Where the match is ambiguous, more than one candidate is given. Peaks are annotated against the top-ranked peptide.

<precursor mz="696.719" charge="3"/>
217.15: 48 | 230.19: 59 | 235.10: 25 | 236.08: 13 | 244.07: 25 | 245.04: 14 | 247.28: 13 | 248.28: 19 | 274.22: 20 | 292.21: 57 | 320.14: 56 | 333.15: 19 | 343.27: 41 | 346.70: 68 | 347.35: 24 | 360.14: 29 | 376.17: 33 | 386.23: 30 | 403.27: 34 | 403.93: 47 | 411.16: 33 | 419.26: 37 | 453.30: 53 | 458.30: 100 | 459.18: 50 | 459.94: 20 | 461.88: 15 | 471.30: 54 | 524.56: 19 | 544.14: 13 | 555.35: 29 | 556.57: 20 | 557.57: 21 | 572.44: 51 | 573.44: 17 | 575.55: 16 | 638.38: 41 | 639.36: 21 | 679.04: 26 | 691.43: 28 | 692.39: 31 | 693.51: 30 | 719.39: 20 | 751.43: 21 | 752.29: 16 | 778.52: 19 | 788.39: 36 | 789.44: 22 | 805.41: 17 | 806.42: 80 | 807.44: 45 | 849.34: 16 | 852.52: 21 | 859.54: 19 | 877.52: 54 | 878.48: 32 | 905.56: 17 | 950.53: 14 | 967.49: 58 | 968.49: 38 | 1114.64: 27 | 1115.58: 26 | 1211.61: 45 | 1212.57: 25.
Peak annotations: 274.22 y2 +VR, 411.16 y3 +H, 638.38 y5 +NL, 751.43 y6 +I, 376.17 y6++, 852.52 y7 +T, 967.49 y8 +D, 1114.64 y9 +F, 1211.61 y10 +P, 343.27 b1 +(+229.16)-L, 471.30 b2 +Q, 572.44 b3 +T, 719.39 b4 +F, 806.42 b5 +S, 877.52 b6 +A, 950.53 y8-NH3, 453.30 b2-H2O, 555.35 b3-NH3, 859.54 b6-H2O, 573.44 b3 13C, 639.36 y5 13C, 807.44 b5 13C, 878.48 b6 13C, 968.49 y8 13C, 1212.57 y10 13C
Call: (+229.16)-LQTFSAPFDTINLHVR (prob. 0.99)
PTMs: a TMT 6/10/11-plex tag on the N-terminus
Chemical formula: C93[13C]4H151N24[15N]O26
Theoretical neutral mass: 2087.1367 Da
Cleavages seen: 13 of 15
Precursor neutral mass: 2087.135 Da

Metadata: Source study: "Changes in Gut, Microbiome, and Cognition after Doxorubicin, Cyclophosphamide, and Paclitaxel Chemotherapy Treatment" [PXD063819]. The biological material was derived from Mus musculus. The digestion used trypsin. The mass spectrometer used for acquisition was Orbitrap Eclipse. Low-resolution MS/MS; allow 0.5 m/z on fragment masses.